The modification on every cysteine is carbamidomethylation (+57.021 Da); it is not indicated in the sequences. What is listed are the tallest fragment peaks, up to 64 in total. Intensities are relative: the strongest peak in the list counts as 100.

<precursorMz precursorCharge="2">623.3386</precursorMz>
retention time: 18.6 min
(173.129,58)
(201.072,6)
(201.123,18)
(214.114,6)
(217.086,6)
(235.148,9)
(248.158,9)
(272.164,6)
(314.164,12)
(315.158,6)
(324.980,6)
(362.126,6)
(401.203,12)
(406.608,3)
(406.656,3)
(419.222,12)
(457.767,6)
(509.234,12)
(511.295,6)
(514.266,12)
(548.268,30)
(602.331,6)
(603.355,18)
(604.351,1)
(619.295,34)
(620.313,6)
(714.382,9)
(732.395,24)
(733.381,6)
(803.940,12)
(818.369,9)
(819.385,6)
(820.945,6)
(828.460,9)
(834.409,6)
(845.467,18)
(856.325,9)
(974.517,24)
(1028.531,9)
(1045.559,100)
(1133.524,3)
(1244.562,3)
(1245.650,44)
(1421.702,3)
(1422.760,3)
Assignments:
- 248.158: y2 +TK
- 419.222: y4 +GN
- 548.268: y5 +E
- 619.295: y6 +A
- 732.395: y7 +I
- 845.467: y8 +L
- 974.517: y9 +E
- 1045.559: y10 +A
- 201.123: b2 +TV
- 272.164: b3 +A
- 401.203: b4 +E
- 714.382: y7-H2O
- 828.460: y8-NH3
- 1028.531: y10-NH3
- 514.266: y10-H2O++
- 173.129: a2
Best match: TVAELIAEGNTK (very strong)
Calculated monoisotopic mass: 1244.6612 Da
Mass error: +1.1 ppm
Neutral mass: 1244.663 Da
Stretches of unproven order: T1-V2, G9-N10, T11-K12

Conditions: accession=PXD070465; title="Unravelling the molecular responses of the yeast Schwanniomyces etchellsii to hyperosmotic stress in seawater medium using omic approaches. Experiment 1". Schwanniomyces etchellsii was grown in freshwater-based (YPD) or seawater-based (SW-YPD) medium and sampled at different growth stages. Proteomes were compared to find molecular features behind its halotolerance. The proteins were cleaved with trypsin. Note that the instrument was TripleTOF 6600+.